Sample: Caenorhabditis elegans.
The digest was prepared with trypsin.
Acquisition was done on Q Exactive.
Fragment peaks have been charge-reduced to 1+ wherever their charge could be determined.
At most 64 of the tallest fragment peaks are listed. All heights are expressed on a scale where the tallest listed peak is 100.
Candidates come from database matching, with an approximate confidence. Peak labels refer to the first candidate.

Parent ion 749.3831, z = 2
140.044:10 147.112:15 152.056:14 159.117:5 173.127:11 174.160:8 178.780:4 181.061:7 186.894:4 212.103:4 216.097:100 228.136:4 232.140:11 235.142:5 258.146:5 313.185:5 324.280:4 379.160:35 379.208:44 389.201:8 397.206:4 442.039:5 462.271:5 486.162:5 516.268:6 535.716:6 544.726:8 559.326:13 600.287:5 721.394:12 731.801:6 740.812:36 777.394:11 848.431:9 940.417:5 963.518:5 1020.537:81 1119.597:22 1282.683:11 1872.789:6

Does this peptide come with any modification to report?
Nope.

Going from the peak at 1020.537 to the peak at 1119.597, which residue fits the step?
The gap equals 99.060 and corresponds to valine (V), which has a residue mass of 99.068.

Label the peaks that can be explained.
147.112: y1; 216.097: b2; 379.160: b3; 462.271: y4; 721.394: y7; 848.431: b8; 963.518: y9; 1020.537: y10; 1119.597: y11; 1282.683: y12

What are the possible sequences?
SQYVGELASTLAMK (very strong, 99%)

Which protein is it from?
Exportin-T (xpo-3, W6RQY2), residues 613 to 626.

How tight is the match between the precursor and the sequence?
Calculated m/z: 749.3845; error: -1.9 ppm.

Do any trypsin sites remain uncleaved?
Zero.

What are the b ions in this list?
b2, b3 and b8.